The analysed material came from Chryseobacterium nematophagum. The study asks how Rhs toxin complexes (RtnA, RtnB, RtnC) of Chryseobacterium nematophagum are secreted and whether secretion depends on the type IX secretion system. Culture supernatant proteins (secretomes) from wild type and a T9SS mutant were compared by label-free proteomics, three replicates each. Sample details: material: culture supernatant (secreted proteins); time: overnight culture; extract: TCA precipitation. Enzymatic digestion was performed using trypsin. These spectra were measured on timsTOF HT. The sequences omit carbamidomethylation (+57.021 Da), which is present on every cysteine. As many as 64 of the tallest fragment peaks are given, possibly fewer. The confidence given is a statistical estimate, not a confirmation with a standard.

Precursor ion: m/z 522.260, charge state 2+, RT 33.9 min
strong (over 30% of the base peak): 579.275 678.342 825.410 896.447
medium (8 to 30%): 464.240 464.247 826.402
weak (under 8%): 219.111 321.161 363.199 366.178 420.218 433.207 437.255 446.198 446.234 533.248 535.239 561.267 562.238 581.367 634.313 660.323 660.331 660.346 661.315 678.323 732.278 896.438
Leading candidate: FAFVDTTSR (prob. 99%)
Modified residues: none
Calculated mass: 1042.5084 Da
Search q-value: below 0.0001
Observed mass: 1042.505 Da
Annotated peaks: 219.111 is b2, 363.199 is y3, 366.178 is b3, 433.207 is internal AFVD, 446.234 is y4-H2O, 464.247 is y4, 561.267 is y5-H2O, 579.275 is y5, 660.331 is y6-H2O, 661.315 is y6-NH3, 678.342 is y6, 825.410 is y7, 896.447 is y8